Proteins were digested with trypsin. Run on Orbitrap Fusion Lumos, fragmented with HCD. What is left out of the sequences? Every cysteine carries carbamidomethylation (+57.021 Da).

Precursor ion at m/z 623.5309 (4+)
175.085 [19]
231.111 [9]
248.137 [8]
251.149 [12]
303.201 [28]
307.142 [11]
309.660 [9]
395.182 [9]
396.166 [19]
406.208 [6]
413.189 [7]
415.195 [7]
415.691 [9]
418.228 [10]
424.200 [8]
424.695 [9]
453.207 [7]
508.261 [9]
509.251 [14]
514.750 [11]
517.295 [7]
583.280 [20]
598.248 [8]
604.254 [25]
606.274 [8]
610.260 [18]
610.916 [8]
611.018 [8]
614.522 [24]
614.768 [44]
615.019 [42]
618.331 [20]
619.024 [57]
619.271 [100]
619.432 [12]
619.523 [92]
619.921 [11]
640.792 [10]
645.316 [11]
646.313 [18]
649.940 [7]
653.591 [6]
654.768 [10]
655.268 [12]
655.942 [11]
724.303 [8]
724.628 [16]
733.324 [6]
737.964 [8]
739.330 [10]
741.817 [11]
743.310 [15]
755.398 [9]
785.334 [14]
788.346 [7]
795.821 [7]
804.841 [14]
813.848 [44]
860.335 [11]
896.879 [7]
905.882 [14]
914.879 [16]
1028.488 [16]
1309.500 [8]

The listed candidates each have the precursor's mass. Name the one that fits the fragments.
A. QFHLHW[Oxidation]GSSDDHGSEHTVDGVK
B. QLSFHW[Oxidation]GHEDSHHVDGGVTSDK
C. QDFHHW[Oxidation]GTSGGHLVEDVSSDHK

Answer: A
Matches (b and y ions) = 17 for A, 5 for B and 1 for C.

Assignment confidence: 90%
Ion assignments: 248.137 a2 | 251.149 internal HL | 303.201 y3 | 395.182 b3-H2O | 396.166 b3-NH3 | 413.189 b3 | 418.228 y4 | 424.200 b6-H2O²⁺ | 424.695 b6-NH3²⁺ | 453.207 b7-NH3²⁺ | 508.261 b4-H2O | 509.251 b4-NH3 | 514.750 y10²⁺ | 517.295 y5 | 583.280 y11²⁺ | 610.260 y17³⁺ | 619.024 prec-H2O⁴⁺ | 619.271 prec-NH3⁴⁺ | 619.523 prec-NH3⁴⁺+i | 640.792 y12²⁺ | 645.316 b5-H2O | 646.313 b5-NH3 | 654.768 b11-H2O²⁺ | 655.268 b11-NH3²⁺ | 655.942 y18³⁺ | 739.330 y20³⁺ | 741.817 y14²⁺ | 755.398 y7 | 785.334 y15²⁺ | 788.346 y21³⁺ | 795.821 b14-NH3²⁺ | 804.841 y16-H2O²⁺ | 813.848 y16²⁺ | 860.335 b15-NH3²⁺ | 905.882 y17-H2O²⁺ | 914.879 y17²⁺ | 1028.488 y10 | 1309.500 b11-NH3